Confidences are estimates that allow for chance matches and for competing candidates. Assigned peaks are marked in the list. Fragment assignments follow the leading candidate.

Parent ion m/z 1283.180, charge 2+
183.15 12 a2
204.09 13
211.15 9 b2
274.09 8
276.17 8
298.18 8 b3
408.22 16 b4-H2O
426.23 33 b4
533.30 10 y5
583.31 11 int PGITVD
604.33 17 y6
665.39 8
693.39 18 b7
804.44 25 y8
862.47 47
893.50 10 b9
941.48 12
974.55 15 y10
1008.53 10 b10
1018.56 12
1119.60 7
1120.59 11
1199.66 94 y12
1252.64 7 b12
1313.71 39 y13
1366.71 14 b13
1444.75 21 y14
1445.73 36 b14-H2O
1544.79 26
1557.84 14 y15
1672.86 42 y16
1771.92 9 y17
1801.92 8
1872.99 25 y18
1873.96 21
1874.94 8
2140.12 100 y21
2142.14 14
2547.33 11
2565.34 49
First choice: PLSQPGITVDIMNPQGITVASDAIK - 99%
PTMs: none; Elemental formula: C112H189N29O37S; Calculated mass: 2564.3520 Da; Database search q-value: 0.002; Protein: Complement C3 (c3a.2, Q3MU74); Position in protein: 157-181; Organism: Danio rerio; Residues whose order the peaks leave open: P1-L2, P5-I7, P14-Q15, G16-I17, T18-V19, S21-K25

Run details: Taxon: Danio rerio. Digestion protease: trypsin. For these measurements the instrument was Q Exactive HF. Fragments with a clear isotope pattern were recalculated as singly charged ions.